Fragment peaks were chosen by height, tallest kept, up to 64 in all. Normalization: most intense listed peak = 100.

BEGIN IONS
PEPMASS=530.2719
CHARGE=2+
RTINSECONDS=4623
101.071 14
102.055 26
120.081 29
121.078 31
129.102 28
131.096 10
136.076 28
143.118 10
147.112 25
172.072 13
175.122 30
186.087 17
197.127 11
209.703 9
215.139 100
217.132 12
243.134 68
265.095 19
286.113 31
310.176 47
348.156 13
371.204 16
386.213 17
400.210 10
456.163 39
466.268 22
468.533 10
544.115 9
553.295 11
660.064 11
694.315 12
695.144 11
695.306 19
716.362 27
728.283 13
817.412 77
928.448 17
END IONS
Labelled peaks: y1 +K = 147.11 | y2 +Y = 310.18 | y4 +GV = 466.27 | y5 +S = 553.30 | y6 +Y = 716.36 | y7 +T = 817.41 | b2 +LE = 243.13 | y1-H2O = 129.10 | y7-H2O 2+ = 400.21 | y8-H2O = 928.45 | a2 = 215.14 | imm. E = 102.06 | imm. Y = 136.08
Call: LETYSGVYK
Assignment confidence: 99%
Elemental formula: C49H74N10O16
Monoisotopic mass: 1058.5284 Da
Explained intensity: 54%
Bonds covered: 6 of 8
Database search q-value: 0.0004
Protein: 40S ribosomal protein S7 (LOC112276998, A9TXW9)
Protein positions: 168-176
Observed mass: 1058.529 Da
Order not fixed by the main ion series: L1-E2, G6-V7

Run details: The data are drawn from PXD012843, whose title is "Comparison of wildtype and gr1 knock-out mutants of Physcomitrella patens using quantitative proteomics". The sample originates from Physcomitrium patens. Sample conditions: material: protonema; treatment: high light; time: 1 h; mixed genotypes: wild type background (plastid roGFP2 sensor line) and gr1 knockout. Digestion: trypsin. Fragmentation by HCD; spectra measured on Q Exactive.